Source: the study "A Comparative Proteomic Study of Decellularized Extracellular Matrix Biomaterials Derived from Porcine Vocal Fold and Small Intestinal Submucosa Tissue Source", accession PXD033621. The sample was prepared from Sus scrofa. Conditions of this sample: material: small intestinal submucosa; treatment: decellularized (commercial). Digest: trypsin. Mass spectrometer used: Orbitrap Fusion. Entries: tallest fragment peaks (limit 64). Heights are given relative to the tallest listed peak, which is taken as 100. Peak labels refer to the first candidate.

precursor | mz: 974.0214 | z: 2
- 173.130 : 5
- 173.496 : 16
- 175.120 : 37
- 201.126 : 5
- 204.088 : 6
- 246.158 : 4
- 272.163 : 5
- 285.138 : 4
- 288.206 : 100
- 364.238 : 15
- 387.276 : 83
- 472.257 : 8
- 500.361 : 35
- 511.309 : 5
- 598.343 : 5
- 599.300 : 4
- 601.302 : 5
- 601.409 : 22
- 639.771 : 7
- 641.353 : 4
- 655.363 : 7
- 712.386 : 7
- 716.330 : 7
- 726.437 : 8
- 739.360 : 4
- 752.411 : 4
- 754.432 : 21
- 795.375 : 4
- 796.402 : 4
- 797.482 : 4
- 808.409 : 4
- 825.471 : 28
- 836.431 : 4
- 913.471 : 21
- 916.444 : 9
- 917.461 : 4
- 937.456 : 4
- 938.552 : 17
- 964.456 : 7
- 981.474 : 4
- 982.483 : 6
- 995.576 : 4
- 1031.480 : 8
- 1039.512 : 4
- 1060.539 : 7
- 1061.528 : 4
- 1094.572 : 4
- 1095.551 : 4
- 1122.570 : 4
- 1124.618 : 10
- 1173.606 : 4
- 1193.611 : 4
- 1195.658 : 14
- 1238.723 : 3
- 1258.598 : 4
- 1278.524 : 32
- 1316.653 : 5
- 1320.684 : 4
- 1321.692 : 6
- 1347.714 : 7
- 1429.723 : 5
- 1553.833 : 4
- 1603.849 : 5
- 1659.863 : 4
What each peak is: 175.120: y_1, 288.206: y_2, 387.276: y_3, 500.361: y_4, 601.409: y_5, 752.411: y_6, 364.238: b_3, 511.309: b_4, 598.343: b_5, 655.363: b_6, 754.432: b_7, 825.471: b_8, 938.552: b_9, 995.576: b_10, 1124.618: b_11, 1195.658: b_12, 1659.863: b_16, 726.437: a_7, 285.138: internal HF
Ranked matches:
* LIHFSGVALGEAC(triox)TIVLR (highly likely)
Mods: trioxidation on C13 | Elemental formula: C86H143N23O26S | Precursor mass error: -0.7 ppm | Intensity explained: 60% | Bond coverage: 15 of 17 | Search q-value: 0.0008